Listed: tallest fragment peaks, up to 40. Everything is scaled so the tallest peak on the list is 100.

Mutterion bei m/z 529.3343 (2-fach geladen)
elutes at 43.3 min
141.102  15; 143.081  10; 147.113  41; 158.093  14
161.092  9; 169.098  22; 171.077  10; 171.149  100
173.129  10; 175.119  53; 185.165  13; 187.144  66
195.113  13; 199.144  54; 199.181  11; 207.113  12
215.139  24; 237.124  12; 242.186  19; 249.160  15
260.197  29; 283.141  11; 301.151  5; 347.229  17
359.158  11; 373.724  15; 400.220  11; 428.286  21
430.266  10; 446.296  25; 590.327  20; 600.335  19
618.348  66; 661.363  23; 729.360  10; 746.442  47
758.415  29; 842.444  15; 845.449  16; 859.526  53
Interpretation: VVLKGDVSLK
ID confidence: 99%
Formula: C48H88N12O14 | Theoretical neutral mass: 1056.6543 Da | Precursor error: -0.2 ppm | Matched intensity: 56% | Measured neutral mass: 1056.654 Da
What each peak is: y1 147.113 | a2 171.149 | b2 199.144 | y2-H2O 242.186 | y2 260.197 | KGD internal 301.151 | y3 347.229 | GDVS internal 359.158 | y7²⁺ 373.724 | KGDV internal 400.220 | y4-H2O 428.286 | y8²⁺ 430.266 | y4 446.296 | y6-H2O 600.335 | y6 618.348 | y7 746.442 | y8 859.526

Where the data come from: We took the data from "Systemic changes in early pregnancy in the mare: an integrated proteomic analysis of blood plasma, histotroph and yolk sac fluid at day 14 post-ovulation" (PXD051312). The biological source of the sample is Equus caballus. Proteolytic enzyme: trypsin. For these spectra the fragmentation method was HCD.